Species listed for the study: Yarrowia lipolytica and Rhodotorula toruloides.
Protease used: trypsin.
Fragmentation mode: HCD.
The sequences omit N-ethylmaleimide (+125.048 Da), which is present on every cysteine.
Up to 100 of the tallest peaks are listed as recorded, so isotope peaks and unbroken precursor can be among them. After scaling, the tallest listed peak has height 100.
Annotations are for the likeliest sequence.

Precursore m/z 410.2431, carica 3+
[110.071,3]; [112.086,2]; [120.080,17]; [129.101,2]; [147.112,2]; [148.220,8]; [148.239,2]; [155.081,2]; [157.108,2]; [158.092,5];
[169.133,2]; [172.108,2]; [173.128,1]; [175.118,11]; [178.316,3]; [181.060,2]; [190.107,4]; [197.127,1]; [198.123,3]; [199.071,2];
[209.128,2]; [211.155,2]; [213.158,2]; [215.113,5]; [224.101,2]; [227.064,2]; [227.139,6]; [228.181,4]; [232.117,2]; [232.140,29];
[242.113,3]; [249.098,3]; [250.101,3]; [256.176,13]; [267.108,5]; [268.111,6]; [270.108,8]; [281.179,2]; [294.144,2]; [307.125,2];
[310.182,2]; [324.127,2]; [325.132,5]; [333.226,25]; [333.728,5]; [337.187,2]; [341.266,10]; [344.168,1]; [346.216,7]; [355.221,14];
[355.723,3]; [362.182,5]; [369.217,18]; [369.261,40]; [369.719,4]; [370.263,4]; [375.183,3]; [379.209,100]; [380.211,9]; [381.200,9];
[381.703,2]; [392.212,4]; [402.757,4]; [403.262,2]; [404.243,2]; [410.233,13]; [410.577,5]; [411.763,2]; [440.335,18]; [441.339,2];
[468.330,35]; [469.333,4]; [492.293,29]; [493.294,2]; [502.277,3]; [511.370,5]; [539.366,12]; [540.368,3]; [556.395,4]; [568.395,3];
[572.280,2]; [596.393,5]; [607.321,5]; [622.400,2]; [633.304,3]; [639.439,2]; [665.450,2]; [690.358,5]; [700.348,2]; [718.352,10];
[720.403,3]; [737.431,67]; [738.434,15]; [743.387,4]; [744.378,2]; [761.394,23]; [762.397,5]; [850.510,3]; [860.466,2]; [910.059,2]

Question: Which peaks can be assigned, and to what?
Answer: imm R-NH3 112.086; b2-NH3++ 120.080; internal-AT[Dehydrated] 155.081; y1-H2O 157.108; y1-NH3 158.092; y1 175.118; internal-T[Dehydrated]D-H2O 181.060; y3++ 190.107; internal-T[Dehydrated]D 199.071; internal-VL 213.158; y2-NH3 215.113; a2 228.181; y2 232.140; b2 256.176; internal-AT[Dehydrated]D 270.108; a3 341.266; y3-NH3 362.182; b7++ 369.217; b3 369.261; b7++ isotope 369.719; b3 isotope 370.263; y3 379.209; y3 isotope 380.211; y7++ 381.200; y7++ isotope 381.703; prec-H2O+++ 404.243; a4 440.335; a4 isotope 441.339; b4 468.330; b4 isotope 469.333; y4 492.293; y4 isotope 493.294; a5 511.370; b5 539.366; b5 isotope 540.368; y5 607.321; b6 622.400; y6 690.358; b7-NH3 720.403; b7 737.431; b7 isotope 738.434; y7-H2O 743.387; y7 761.394; y7 isotope 762.397; b8 850.510; y8 860.466

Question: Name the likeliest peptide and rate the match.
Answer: RVLVAT[Dehydrated]DIFGR
ID confidence: 85%
Not ruled out: RVLVATD[Dehydrated]IFGR (5%)
Same sequence; the site is what is uncertain.